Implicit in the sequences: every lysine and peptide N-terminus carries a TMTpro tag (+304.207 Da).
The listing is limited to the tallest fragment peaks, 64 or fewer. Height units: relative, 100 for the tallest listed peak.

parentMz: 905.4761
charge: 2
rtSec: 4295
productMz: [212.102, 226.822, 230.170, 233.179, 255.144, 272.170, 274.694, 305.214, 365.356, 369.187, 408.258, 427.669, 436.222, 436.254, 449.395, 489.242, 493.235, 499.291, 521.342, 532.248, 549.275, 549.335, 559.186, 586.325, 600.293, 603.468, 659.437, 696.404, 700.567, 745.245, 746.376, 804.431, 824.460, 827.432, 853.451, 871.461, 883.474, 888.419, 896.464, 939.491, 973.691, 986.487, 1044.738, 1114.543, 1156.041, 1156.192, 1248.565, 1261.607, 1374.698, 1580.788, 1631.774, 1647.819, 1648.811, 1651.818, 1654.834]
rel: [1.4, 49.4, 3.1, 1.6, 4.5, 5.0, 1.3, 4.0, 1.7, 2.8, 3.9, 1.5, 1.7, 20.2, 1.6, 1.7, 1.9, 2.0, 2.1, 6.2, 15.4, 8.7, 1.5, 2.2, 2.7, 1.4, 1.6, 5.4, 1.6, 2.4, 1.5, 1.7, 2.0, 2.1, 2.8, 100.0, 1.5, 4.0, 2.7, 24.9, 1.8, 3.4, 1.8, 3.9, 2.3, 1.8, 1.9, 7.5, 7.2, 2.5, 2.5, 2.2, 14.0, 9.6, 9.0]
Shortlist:
1. MIFQDPSTSLNPR, high, 99%
Chemical formula: C73[13C]7H129N19[15N]2O24S | Calculated mass: 1808.9416 Da | Mass error: -2.2 ppm | Share of listed intensity explained: 58% | Bond coverage: 8 of 12 | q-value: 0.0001 | Stretches of unproven order: P6-T8, L10-N11, P12-R13
Fragment annotation:
int NP	212.102
y2-NH3	255.144
y2	272.170
intact tag	305.214
y3-NH3	369.187
a1	408.258
b1	436.254
y4	499.291
a2	521.342
b2	549.335
y5	586.325
int PSTSLN	600.293
b3	696.404
b4	824.460
y8-H2O	853.451
y8	871.461
prec-H2O++	896.464
b5	939.491
y9	986.487
y10	1114.543
y11	1261.607
y12	1374.698

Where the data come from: Peptides were generated by digestion with trypsin. Spectrometer: Orbitrap Fusion Lumos.